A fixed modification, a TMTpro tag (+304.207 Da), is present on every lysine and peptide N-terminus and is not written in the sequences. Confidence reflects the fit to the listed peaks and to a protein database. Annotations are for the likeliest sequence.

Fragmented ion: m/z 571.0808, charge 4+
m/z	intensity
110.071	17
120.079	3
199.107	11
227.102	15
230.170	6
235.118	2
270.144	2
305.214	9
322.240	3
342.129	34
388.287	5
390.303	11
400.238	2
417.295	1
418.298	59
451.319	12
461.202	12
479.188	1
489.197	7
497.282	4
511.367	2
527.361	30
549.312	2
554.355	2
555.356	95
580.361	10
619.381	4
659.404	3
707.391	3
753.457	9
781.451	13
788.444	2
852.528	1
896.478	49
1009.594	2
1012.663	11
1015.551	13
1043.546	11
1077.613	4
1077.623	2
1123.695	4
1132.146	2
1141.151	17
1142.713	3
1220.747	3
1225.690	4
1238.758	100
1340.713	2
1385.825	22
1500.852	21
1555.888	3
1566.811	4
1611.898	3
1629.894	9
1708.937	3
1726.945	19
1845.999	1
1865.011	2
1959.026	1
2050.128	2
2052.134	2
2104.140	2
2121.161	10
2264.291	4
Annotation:
m/z 451.32: y1 +K
m/z 580.36: y2 +E
m/z 1012.66: y3 +K
m/z 1238.76: y5 +PE
m/z 1385.83: y6 +F
m/z 1500.85: y7 +D
m/z 1629.89: y8 +E
m/z 1726.95: y9 +P
m/z 418.30: b1 +L
m/z 555.36: b2 +H
m/z 781.45: b4 +PE
m/z 896.48: b5 +D
m/z 1043.55: b6 +F
m/z 1123.70: y4-H2O
m/z 1220.75: y5-H2O
m/z 1611.90: y8-H2O
m/z 1708.94: y9-H2O
m/z 1846.00: y10-H2O
m/z 390.30: a1
m/z 527.36: a2
m/z 753.46: a4
m/z 1015.55: a6
m/z 1141.15: prec 2+
m/z 199.11: int PE-CO
m/z 227.10: int PE
m/z 235.12: int HP
m/z 342.13: int PED
m/z 479.19: int HPED
m/z 489.20: int PEDF
m/z 659.40: int PEK
m/z 788.44: int PEKE
m/z 110.07: H immonium
m/z 120.08: F immonium
m/z 305.21: intact tag
Best match: LHPEDFPEKEK (very strong, 99%)
Share of listed intensity explained: 87%
Backbone bonds with an ion: 9 of 10
Precursor neutral mass: 2280.294 Da

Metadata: Species sampled: Mus musculus. Sample details: strain: C57BL/6J; genotype: wild type; mixed in run: ages 6, 15, 24 and 30 months. Proteins were subjected to digestion with trypsin. Spectrometer: Orbitrap Fusion Lumos.